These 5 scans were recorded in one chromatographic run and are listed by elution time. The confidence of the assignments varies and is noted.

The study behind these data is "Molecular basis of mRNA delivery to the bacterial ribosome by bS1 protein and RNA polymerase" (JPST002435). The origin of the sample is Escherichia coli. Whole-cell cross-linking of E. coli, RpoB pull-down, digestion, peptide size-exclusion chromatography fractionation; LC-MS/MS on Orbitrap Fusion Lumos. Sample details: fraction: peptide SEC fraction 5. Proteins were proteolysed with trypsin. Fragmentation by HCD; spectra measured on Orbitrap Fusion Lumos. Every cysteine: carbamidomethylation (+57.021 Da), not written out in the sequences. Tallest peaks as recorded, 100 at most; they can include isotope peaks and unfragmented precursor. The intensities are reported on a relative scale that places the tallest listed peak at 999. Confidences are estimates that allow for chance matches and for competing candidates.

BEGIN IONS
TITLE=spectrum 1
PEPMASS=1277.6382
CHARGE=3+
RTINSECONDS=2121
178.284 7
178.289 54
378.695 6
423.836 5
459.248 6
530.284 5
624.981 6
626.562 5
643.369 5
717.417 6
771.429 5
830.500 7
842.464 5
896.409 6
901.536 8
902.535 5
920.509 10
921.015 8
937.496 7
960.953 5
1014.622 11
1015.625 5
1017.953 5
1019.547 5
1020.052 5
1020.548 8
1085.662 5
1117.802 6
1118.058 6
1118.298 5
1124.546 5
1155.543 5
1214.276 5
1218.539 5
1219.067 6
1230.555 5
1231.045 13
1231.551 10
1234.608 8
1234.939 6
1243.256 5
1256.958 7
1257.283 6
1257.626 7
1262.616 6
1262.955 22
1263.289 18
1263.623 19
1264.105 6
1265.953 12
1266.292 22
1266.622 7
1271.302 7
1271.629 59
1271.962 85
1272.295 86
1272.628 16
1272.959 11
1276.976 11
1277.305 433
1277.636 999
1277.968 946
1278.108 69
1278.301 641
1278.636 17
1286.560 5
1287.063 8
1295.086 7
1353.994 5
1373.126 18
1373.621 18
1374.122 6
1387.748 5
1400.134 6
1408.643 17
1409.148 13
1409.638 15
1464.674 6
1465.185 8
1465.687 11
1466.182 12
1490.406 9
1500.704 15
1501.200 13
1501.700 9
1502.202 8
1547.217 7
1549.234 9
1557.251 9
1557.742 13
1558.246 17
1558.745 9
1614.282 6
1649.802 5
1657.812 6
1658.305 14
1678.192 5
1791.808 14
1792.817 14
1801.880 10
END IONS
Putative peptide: KTSSLSILAIAGVEPYQEKPGEEYMNEAQLAHFR, carrying an aluminium ion in place of three protons (+23.958 Da) at an undetermined site [0.40]
Observed mass: 3829.893 Da
Annotated peaks:
459.248  y3+
530.284  y4+
643.369  y5+
771.429  y6+
842.464  y7+
1791.808  y15+
896.409  y15++
1231.045  y20++
1614.282  y28++
1657.812  y29++
1234.939  y33+++
717.417  b7+
830.500  b8+
901.536  b9+
1014.622  b10+
1085.662  b11+
1400.134  y24-H2O++
1549.234  y27-NH3++
1271.629  precursor-H2O+++
1277.636  precursor+++
902.535  b9+ isotope
1015.625  b10+ isotope
1231.551  y20++ isotope
1271.962  precursor-H2O+++ isotope
1272.295  precursor-H2O+++ 2nd isotope
1272.628  precursor-H2O+++ 3rd isotope
1277.968  precursor+++ isotope
1278.301  precursor+++ 2nd isotope
1278.636  precursor+++ 3rd isotope
1658.305  y29++ isotope
1792.817  y15+ isotope

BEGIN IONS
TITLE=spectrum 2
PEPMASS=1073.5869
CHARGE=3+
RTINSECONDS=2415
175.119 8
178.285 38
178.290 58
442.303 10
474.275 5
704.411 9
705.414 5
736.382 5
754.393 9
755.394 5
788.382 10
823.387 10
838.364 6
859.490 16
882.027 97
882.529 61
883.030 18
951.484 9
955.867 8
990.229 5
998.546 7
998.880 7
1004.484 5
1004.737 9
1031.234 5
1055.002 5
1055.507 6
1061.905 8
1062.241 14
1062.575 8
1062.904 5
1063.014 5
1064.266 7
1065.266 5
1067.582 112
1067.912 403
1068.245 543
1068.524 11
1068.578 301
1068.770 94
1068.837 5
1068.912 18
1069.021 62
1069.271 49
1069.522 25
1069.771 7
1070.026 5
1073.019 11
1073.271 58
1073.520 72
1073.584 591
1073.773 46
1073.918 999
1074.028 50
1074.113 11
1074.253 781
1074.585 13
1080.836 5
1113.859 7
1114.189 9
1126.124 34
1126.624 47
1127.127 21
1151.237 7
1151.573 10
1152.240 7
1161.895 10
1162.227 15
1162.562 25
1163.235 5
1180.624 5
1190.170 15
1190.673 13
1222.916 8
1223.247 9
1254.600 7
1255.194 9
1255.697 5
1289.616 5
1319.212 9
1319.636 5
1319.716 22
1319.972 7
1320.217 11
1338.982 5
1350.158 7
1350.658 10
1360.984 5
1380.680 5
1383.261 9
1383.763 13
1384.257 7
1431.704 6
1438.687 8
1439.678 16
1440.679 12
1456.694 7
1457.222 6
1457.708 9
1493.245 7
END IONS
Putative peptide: unidentified
Observed mass: 3217.739 Da

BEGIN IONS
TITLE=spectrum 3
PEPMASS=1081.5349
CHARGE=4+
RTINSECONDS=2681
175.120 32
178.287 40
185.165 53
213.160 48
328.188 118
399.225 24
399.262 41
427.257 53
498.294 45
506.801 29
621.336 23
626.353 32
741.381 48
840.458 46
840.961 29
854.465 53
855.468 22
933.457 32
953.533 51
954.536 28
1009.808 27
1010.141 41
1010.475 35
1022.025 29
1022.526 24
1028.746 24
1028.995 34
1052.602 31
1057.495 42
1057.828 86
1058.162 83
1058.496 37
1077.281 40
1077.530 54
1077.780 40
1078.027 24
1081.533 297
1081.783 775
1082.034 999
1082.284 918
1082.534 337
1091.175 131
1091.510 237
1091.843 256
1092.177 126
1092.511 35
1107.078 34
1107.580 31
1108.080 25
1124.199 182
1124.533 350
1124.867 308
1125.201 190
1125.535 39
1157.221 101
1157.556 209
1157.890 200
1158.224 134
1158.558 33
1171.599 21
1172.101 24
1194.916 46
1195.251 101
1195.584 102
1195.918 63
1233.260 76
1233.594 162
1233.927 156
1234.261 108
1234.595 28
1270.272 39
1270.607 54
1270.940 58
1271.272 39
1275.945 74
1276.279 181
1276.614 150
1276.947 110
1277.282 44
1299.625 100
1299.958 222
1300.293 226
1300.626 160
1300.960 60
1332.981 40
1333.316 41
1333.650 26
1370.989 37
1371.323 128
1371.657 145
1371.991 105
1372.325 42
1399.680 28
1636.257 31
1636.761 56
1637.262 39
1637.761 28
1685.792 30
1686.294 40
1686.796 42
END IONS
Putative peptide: LVDVAQDLVVTE[+14.0157]DDCGTHEGIMMTPVIEGGDVKEPLRDR [0.80]; or LVDVAQDLVVTED[+14.0157]DCGTHEGIMMTPVIEGGDVKEPLRDR [0.05]
Same sequence; the site is what is uncertain.
Observed mass: 4322.110 Da
Annotated peaks for the leading candidate:
175.120  y1+
506.801  y8++
621.336  y11++
840.458  y15++
1022.025  y18++
1107.078  y20++
1171.599  y21++
1009.808  y27+++
1057.495  y28+++
1636.257  y29++
1091.175  y29+++
1685.792  y30++
1124.199  y30+++
1157.221  y31+++
1194.916  y32+++
1233.260  y33+++
1275.945  y34+++
1299.625  y35+++
1370.989  y37+++
213.160  b2+
328.188  b3+
427.257  b4+
498.294  b5+
626.353  b6+
741.381  b7+
854.465  b8+
953.533  b9+
1052.602  b10+
185.165  a2+
399.262  a4+
1077.281  precursor-NH3++++
1081.533  precursor++++
399.225  VIEG internal
840.961  y15++ isotope
855.468  b8+ isotope
954.536  b9+ isotope
1010.141  y27+++ isotope
1010.475  y27+++ 2nd isotope
1022.526  y18++ isotope
1057.828  y28+++ isotope
1058.162  y28+++ 2nd isotope
1058.496  y28+++ 3rd isotope
1077.530  precursor-NH3++++ isotope
1077.780  precursor-NH3++++ 2nd isotope
1078.027  precursor-NH3++++ 3rd isotope
1081.783  precursor++++ isotope
1082.034  precursor++++ 2nd isotope
1082.284  precursor++++ 3rd isotope
1091.510  y29+++ isotope
1091.843  y29+++ 2nd isotope
1092.177  y29+++ 3rd isotope
1107.580  y20++ isotope
1108.080  y20++ 2nd isotope
1124.533  y30+++ isotope
1124.867  y30+++ 2nd isotope
1125.201  y30+++ 3rd isotope
1157.556  y31+++ isotope
1157.890  y31+++ 2nd isotope
1158.224  y31+++ 3rd isotope
1172.101  y21++ isotope
1195.251  y32+++ isotope
1195.584  y32+++ 2nd isotope
1195.918  y32+++ 3rd isotope
1233.594  y33+++ isotope
1233.927  y33+++ 2nd isotope
1234.261  y33+++ 3rd isotope
1276.279  y34+++ isotope
1276.614  y34+++ 2nd isotope
1276.947  y34+++ 3rd isotope
1299.958  y35+++ isotope
1300.293  y35+++ 2nd isotope
1300.626  y35+++ 3rd isotope
1371.323  y37+++ isotope
1371.657  y37+++ 2nd isotope
1371.991  y37+++ 3rd isotope
1636.761  y29++ isotope
1637.262  y29++ 2nd isotope
1637.761  y29++ 3rd isotope
1686.294  y30++ isotope
1686.796  y30++ 2nd isotope

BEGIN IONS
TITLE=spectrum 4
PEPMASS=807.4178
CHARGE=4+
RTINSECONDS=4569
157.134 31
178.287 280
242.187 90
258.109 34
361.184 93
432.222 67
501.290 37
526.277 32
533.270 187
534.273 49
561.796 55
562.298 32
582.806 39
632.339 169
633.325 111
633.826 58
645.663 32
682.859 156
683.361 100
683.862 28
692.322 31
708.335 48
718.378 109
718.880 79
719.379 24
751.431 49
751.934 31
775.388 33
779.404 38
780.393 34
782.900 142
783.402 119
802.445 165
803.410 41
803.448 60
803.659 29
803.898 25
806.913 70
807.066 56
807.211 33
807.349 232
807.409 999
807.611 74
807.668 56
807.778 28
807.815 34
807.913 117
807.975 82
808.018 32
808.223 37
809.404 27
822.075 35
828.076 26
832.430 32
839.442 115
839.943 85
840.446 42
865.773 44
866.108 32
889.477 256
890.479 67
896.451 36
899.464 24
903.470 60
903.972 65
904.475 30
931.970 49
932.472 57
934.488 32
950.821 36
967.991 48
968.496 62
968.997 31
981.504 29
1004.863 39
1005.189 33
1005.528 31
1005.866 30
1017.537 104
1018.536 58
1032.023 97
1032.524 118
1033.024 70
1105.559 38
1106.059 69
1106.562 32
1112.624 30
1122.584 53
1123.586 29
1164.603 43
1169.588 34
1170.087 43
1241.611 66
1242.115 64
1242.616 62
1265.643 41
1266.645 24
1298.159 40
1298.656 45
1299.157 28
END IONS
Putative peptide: KHEIISE[+14.0157]AEAE[+14.0157]VAEIQEQFQSGLVTAGER [0.40]; or KHEIISEAE[+14.0157]AE[+14.0157]VAEIQEQFQSGLVTAGER [0.40]
Same sequence; the site is what is uncertain.
Observed mass: 3225.642 Da
Annotated peaks for the leading candidate:
361.184  y3+
432.222  y4+
533.270  y5+
632.339  y6+
802.445  y8+
889.477  y9+
1017.537  y10+
1164.603  y11+
582.806  y11++
775.388  y14++
896.451  y16++
931.970  y17++
981.504  y18++
526.277  b9++
1122.584  b10+
561.796  b10++
1265.643  b11+
633.325  b11++
682.859  b12++
718.378  b13++
782.900  b14++
839.442  b15++
903.470  b16++
967.991  b17++
645.663  b17+++
1032.023  b18++
1105.559  b19++
1169.588  b20++
1241.611  b22++
828.076  b22+++
1298.159  b23++
865.773  b23+++
807.409  precursor++++
258.109  QE internal
534.273  y5+ isotope
562.298  b10++ isotope
633.826  b11++ isotope
683.361  b12++ isotope
683.862  b12++ 2nd isotope
718.880  b13++ isotope
719.379  b13++ 2nd isotope
783.402  b14++ isotope
803.448  y8+ isotope
839.943  b15++ isotope
840.446  b15++ 2nd isotope
866.108  b23+++ isotope
890.479  y9+ isotope
903.972  b16++ isotope
904.475  b16++ 2nd isotope
932.472  y17++ isotope
968.496  b17++ isotope
968.997  b17++ 2nd isotope
1018.536  y10+ isotope
1032.524  b18++ isotope
1033.024  b18++ 2nd isotope
1106.059  b19++ isotope
1106.562  b19++ 2nd isotope
1123.586  b10+ isotope
1170.087  b20++ isotope
1242.115  b22++ isotope
1242.616  b22++ 2nd isotope
1266.645  b11+ isotope
1298.656  b23++ isotope
1299.157  b23++ 2nd isotope

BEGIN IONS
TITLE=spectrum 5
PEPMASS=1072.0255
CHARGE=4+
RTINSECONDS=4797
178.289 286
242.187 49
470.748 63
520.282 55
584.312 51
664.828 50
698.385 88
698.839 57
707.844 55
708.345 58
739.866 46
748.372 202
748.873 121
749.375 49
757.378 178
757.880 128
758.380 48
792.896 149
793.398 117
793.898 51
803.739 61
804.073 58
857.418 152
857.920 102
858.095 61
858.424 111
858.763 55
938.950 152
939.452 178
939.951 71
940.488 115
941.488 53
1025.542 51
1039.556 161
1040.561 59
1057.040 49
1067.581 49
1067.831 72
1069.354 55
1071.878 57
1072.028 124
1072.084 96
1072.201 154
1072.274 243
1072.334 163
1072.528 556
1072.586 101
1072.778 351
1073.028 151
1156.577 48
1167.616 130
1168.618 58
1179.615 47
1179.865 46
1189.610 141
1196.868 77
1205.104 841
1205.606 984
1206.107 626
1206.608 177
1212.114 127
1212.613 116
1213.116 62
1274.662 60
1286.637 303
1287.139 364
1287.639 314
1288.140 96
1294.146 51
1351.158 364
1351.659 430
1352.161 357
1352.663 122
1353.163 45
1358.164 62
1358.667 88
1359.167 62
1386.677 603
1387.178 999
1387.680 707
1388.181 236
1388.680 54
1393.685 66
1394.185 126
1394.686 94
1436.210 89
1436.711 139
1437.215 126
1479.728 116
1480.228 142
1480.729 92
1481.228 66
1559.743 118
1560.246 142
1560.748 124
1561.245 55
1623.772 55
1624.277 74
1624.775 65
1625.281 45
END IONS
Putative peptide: not identified
Observed mass: 4284.073 Da